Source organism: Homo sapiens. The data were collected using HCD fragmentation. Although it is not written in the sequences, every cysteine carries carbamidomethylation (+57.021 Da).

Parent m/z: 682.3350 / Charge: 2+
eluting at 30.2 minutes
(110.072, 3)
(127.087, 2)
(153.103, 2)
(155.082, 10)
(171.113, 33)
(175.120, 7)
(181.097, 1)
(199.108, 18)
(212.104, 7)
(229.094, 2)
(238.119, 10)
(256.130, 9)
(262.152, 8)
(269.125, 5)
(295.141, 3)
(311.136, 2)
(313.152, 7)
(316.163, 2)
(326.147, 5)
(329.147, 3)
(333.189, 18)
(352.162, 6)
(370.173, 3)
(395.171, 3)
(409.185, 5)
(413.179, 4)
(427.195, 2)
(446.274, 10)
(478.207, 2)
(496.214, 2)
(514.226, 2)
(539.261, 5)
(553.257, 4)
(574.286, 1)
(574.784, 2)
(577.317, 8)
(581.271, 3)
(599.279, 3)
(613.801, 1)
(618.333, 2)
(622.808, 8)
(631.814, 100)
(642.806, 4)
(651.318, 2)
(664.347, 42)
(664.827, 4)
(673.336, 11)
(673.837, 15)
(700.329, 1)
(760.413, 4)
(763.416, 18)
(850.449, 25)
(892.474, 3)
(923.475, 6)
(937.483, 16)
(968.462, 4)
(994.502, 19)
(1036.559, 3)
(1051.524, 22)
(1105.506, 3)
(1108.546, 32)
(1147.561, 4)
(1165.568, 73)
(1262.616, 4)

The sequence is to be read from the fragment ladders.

In neutral form, the 2+ precursor at m/z 682.3350 has a mass of 1362.655 Da.

y ladder from the C-terminus, baseline water + proton = 19.018:
y1 175.120: +156.102 = R
y2 262.152: +87.032 = S
y3 333.189: +71.037 = A
y4 446.274: +113.085 = L/I
y5 577.317: +131.043 = M
y6 664.347: +87.030 = S
y7 763.416: +99.069 = V
y8 850.449: +87.033 = S
y9 937.483: +87.034 = S
y10 994.502: +57.019 = G
y11 1051.524: +57.022 = G
y12 1108.546: +57.022 = G
y13 1165.568: +57.022 = G
y14 1262.616: +97.048 = P
Beyond the last y ion, up to the whole peptide (MH+): 101.05 = T

b ions read from the N-terminal end; the starting point is a proton (1.007):
b2 199.108: +198.101 = a gap that could be P + T
b3 256.130: +57.022 = G
b4 313.152: +57.022 = G
b5 370.173: +57.021 = G
b6 427.195: +57.022 = G
b7 514.226: +87.031 = S
b9 700.329: +186.103 = a gap that could be S + V

The spectrum is assigned to TPGGGGSSVSMIASR, calculated mass 1362.656 Da. These steps cannot tell L from I.

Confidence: 90%
Peak assignments: 175.120 (y1), 262.152 (y2), 333.189 (y3), 446.274 (y4), 577.317 (y5), 664.347 (y6), 763.416 (y7), 850.449 (y8), 937.483 (y9), 994.502 (y10), 1051.524 (y11), 1108.546 (y12), 1165.568 (y13), 1262.616 (y14), 631.814 (y14 2+), 199.108 (b2), 256.130 (b3), 313.152 (b4), 370.173 (b5), 427.195 (b6), 514.226 (b7), 700.329 (b9), 316.163 (y3-NH3), 1147.561 (y13-H2O), 574.286 (y13-H2O 2+), 622.808 (y14-H2O 2+), 181.097 (b2-H2O), 238.119 (b3-H2O), 295.141 (b4-H2O), 352.162 (b5-H2O), 409.185 (b6-H2O), 496.214 (b7-H2O), 171.113 (a2), 673.336 (prec-H2O 2+), 127.087 (int PG-CO), 155.082 (int PG), 212.104 (int PGG), 229.094 (int GGGG), 269.125 (int PGGG), 326.147 (int PGGGG), 413.179 (int PGGGGS), 673.837 (prec-H2O 2+ iso1)